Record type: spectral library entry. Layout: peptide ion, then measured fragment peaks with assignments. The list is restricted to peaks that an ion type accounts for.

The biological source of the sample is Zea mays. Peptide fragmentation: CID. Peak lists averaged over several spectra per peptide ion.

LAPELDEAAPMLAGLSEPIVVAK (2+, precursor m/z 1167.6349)
```
455.206(17) (internal PELD)
524.298(13) (b5)
584.245(12) (internal PELDE)
626.415(16) (y6)
639.324(11) (b6)
755.451(10) (y7)
768.365(19) (b7)
839.402(46) (b8)
842.486(14) (y8)
882.444(9) (a9)
910.440(100) (b9)
1012.591(19) (y10)
1075.562(36) (y21^2+)
1083.626(13) (y11)
1424.804(16) (y14)
1425.803(22) (y14 isotope)
```
Probability: 0.99

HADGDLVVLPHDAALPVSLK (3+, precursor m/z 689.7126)
```
543.341(37) (y5)
574.317(100) (y11^2+)
609.253(45) (b6)
630.860(23) (y12^2+)
635.303(22) (b12^2+)
706.343(27) (b14^2+)
706.841(32) (b14^2+ isotope)
708.321(80) (b7)
762.881(35) (b15^2+)
798.491(29) (y8)
807.387(99) (b8)
913.523(41) (y9)
920.471(61) (b9)
930.005(33) (y18^2+)
965.521(20) (y19^2+)
1147.634(50) (y11)
```
Probability: 0.99

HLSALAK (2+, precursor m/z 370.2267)
```
251.146(60) (b2)
320.162(15) (b3-H2O)
338.176(28) (b3)
381.222(14) (a4)
391.203(76) (b4-H2O)
402.262(21) (y4)
409.210(100) (b4)
489.292(56) (y5)
494.296(18) (a5)
495.308(5) (a5 isotope)
522.297(70) (b5)
523.308(32) (b5 isotope)
584.368(8) (y6-H2O)
602.375(20) (y6)
```
Probability: 0.99

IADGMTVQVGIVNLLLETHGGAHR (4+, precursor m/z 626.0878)
```
489.240(25) (y9^2+)
497.250(28) (y5)
545.787(42) (y10^2+)
546.282(20) (y10^2+ isotope)
571.245(34) (b6-H2O)
589.256(38) (b6)
602.325(25) (y11^2+)
634.306(33) (y6)
659.345(68) (y12^2+)
670.312(27) (b7-H2O)
688.324(29) (b7)
708.878(71) (y13^2+)
735.358(39) (y7)
765.418(19) (y14^2+)
765.927(22) (y14^2+ isotope)
785.424(16) (y15-NH3^2+)
793.932(100) (y15^2+)
798.374(14) (b8-H2O)
816.380(50) (b8)
843.464(60) (y16^2+)
864.393(52) (y8)
898.981(19) (y17-NH3^2+)
907.494(27) (y17^2+)
972.471(27) (b10)
977.478(59) (y9)
1090.561(24) (y10)
```
Probability: 0.99

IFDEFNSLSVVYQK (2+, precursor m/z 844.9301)
```
233.160(29) (a2)
261.155(23) (b2)
376.180(44) (b3)
438.227(85) (y3)
477.226(23) (a4)
505.222(61) (b4)
537.294(68) (y4)
539.204(22) (internal FDEF)
624.292(33) (a5)
636.363(31) (y5)
652.286(31) (b5)
723.394(100) (y6)
766.331(23) (b6)
788.379(19) (y13^2+)
788.880(24) (y13^2+ isotope)
835.351(16) (b7-H2O)
836.475(52) (y7)
853.359(18) (b7)
923.506(72) (y8)
1037.547(87) (y9)
1184.615(45) (y10)
1428.683(28) (y12)
1429.686(30) (y12 isotope)
```
Probability: 0.99